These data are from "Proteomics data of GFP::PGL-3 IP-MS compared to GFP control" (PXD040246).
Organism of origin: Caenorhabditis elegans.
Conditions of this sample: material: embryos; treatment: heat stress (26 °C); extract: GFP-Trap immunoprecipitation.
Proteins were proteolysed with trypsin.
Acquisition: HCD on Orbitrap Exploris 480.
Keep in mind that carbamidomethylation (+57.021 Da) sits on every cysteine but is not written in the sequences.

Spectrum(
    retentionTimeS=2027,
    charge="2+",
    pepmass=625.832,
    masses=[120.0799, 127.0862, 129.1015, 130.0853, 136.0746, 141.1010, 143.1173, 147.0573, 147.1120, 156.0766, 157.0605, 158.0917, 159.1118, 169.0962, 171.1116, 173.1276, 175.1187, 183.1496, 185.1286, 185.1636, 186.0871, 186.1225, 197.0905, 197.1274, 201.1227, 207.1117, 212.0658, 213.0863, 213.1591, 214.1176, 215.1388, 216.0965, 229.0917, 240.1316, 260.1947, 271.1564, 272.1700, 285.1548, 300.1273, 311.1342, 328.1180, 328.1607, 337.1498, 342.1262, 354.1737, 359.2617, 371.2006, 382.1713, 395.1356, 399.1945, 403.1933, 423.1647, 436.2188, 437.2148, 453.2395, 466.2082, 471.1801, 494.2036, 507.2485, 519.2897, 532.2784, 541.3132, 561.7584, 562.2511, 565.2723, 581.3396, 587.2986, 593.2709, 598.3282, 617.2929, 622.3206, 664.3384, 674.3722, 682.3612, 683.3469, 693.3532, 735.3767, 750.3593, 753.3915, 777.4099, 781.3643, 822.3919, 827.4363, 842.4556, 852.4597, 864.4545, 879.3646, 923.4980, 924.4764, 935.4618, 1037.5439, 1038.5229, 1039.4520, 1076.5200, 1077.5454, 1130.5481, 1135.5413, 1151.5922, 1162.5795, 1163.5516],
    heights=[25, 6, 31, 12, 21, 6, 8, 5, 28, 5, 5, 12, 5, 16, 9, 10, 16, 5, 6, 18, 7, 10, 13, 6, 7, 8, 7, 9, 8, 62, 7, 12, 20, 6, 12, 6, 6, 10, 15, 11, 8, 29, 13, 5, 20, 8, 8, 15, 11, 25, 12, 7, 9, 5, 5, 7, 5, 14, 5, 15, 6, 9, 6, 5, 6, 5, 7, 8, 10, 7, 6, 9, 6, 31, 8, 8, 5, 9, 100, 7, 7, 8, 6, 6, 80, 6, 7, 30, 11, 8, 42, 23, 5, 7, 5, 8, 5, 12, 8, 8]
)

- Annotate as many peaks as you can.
  147.1120 = y1 | 260.1947 = y2 | 359.2617 = y3 | 519.2897 = y4 | 682.3612 = y5 | 753.3915 = y6 | 852.4597 = y7 | 923.4980 = y8 | 1037.5439 = y9 | 1151.5922 = y10 | 214.1176 = b2 | 328.1607 = b3 | 399.1945 = b4 | 129.1015 = y1-H2O | 130.0853 = y1-NH3 | 197.0905 = b2-NH3 | 311.1342 = b3-NH3 | 382.1713 = b4-NH3 | 186.1225 = a2 | 371.2006 = a4 | 143.1173 = internal-AV-CO | 158.0917 = internal-NA-CO | 171.1116 = internal-AV | 185.1636 = internal-VL-CO | 186.0871 = internal-NA | 213.1591 = internal-VL | 229.0917 = internal-NN | 285.1548 = internal-NAV | 300.1273 = internal-NNA | 395.1356 = internal-AYC | 423.1647 = internal-YCV | 494.2036 = internal-VAYC | 136.0746 = immonium Y

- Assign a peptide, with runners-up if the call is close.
  VNNAVAYCVLK (0.99)

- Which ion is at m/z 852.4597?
  mz=852.4597; ion=y7; description=the last 7 residues (VAYCVLK), charge 1+